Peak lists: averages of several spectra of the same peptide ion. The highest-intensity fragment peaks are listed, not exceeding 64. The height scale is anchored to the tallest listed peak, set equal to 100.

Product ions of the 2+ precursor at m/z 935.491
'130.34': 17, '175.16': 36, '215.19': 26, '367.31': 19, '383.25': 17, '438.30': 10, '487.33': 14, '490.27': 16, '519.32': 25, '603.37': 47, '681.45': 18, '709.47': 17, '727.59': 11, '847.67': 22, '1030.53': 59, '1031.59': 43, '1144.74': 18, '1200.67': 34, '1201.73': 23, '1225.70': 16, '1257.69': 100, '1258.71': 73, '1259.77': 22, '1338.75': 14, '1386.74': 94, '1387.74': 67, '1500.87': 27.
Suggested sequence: TVVAIEGGLYEGYPVFR
Assignment confidence: 0.90
Calculated mass: 1868.9672 Da; Share of listed intensity explained: 65%; Residues whose order the peaks leave open: T1-I5, Y10-G12, Y13-F16
Fragment ions:
- 1257.69: y11
- 1386.74: y12
- 1258.71: y11 isotope
- 1387.74: y12 isotope
- 1030.53: y8
- 1031.59: y8 isotope
- 175.16: y1
- 1200.67: y10
- 1201.73: y10 isotope
- 681.45: y5
- 709.47: b8-H2O
- 727.59: b8

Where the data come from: The sample comes from Zea mays. Acquired with HCD fragmentation. Fragment tolerance: 0.5 m/z.